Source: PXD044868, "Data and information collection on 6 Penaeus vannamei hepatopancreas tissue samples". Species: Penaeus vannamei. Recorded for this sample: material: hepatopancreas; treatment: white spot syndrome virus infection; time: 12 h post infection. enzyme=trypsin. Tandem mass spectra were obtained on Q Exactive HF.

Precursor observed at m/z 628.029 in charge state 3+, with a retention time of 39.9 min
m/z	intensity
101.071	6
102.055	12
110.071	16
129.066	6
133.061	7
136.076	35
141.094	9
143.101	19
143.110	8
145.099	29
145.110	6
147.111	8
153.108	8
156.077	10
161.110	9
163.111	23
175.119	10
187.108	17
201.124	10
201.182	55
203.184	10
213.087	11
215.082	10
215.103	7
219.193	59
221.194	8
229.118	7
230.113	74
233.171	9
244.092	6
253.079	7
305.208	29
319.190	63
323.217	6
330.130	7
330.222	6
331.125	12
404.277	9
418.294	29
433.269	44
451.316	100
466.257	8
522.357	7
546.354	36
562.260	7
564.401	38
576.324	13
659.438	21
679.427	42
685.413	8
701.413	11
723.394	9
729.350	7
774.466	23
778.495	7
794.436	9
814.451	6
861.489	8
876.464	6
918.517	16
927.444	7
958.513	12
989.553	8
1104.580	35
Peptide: (+304.21)-QLLDSGADVDLK(+304.21) - 0.99
Calculated monoisotopic mass: 1881.0669 Da
Explained intensity: 35%
Organism: Penaeus vannamei
Fragment ions:
- 451.316: y(1)
- 564.401: y(2)
- 679.427: y(3)
- 778.495: y(4)
- 433.269: b(1)
- 546.354: b(2)
- 659.438: b(3)
- 774.466: b(4)
- 861.489: b(5)
- 918.517: b(6)
- 989.553: b(7)
- 1104.580: b(8)
- 244.092: internal-GAD
- 330.130: internal-DVD
- 331.125: internal-DSGA
- 101.071: immonium Q